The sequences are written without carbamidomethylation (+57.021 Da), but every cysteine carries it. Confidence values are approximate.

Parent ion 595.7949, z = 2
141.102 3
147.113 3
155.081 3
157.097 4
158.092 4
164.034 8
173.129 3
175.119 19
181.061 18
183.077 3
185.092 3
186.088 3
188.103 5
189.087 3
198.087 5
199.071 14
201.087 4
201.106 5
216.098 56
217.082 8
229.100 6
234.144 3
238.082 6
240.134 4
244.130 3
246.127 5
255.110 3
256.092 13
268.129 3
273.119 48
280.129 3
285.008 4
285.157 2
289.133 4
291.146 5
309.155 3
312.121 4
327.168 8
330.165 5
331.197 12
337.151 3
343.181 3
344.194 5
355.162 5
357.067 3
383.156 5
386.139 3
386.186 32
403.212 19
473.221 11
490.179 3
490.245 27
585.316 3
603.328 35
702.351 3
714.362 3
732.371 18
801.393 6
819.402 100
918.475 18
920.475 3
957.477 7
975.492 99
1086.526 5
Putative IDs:
#1 SQGVSELSPMR, confident
Mods: none
Chemical formula: C48H83N15O18S
Monoisotopic mass: 1189.5761 Da
Error: -0.7 ppm
Share of listed intensity explained: 82%
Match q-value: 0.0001
Precursor neutral mass: 1189.575 Da
Stretches of unproven order: S1-Q2, P9-M10
Identified fragments:
141.102 3 unknown
147.113 3 unknown
155.081 3 unknown
157.097 4 internal GV
158.092 4 y1-NH3
164.034 8 unknown
173.129 3 unknown
175.119 19 y1
181.061 18 unknown
183.077 3 unknown
185.092 3 internal SP
186.088 3 internal QG
188.103 5 a2
189.087 3 internal SE-CO
198.087 5 b2-H2O
199.071 14 b2-NH3
201.087 4 unknown
201.106 5 internal PM-CO
216.098 56 b2
217.082 8 internal SE
229.100 6 internal PM
234.144 3 unknown
238.082 6 unknown
240.134 4 unknown
244.130 3 internal GVS
246.127 5 unknown
255.110 3 b3-H2O
256.092 13 b3-NH3
268.129 3 unknown
273.119 48 b3
280.129 3 unknown
285.008 4 unknown
285.157 2 internal QGV
289.133 4 y2-NH3
291.146 5 unknown
309.155 3 unknown
312.121 4 unknown
327.168 8 unknown
330.165 5 internal SEL
331.197 12 unknown
337.151 3 unknown
343.181 3 unknown
344.194 5 unknown
355.162 5 b4-NH3
357.067 3 unknown
383.156 5 unknown
386.139 3 unknown
386.186 32 y3-NH3
403.212 19 y3
473.221 11 y4-NH3
490.179 3 unknown
490.245 27 y4
585.316 3 y5-H2O
603.328 35 y5
702.351 3 unknown
714.362 3 y6-H2O
732.371 18 y6
801.393 6 y7-H2O
819.402 100 y7
918.475 18 y8
920.475 3 unknown
957.477 7 y9-H2O
975.492 99 y9
1086.526 5 y10-NH3

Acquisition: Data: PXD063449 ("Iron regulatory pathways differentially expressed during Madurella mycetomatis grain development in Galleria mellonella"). Material from Madurella mycetomatis was analysed. Recorded for this sample: strain: MM55; material: mycelia; treatment: iron limitation; time: 7 days; medium: iron-deplete yeast nitrogen base with glucose and glutamine, pH 6.5; extract: SDS lysate, FASP tryptic digest. Proteolysis: trypsin. Mass spectrometer Q Exactive, fragmentation HCD.